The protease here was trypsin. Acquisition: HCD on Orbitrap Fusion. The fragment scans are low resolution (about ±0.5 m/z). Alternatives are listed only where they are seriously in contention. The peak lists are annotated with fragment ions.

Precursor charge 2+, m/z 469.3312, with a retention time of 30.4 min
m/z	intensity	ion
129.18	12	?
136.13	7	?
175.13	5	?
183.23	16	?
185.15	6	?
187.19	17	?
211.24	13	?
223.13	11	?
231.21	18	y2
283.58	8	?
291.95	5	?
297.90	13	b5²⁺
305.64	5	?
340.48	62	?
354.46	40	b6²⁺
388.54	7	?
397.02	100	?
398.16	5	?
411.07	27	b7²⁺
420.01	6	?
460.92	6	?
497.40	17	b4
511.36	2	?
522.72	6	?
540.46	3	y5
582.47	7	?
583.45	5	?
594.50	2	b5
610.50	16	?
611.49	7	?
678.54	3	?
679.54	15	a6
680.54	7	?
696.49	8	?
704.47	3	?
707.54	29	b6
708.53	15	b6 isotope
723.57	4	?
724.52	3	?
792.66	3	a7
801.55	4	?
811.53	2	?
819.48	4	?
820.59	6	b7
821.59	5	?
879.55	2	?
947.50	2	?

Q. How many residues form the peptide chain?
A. The peptide is 8 residues long.

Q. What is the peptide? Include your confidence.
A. LRKVPLLV
Est. probability: 95%
Other candidates: none in contention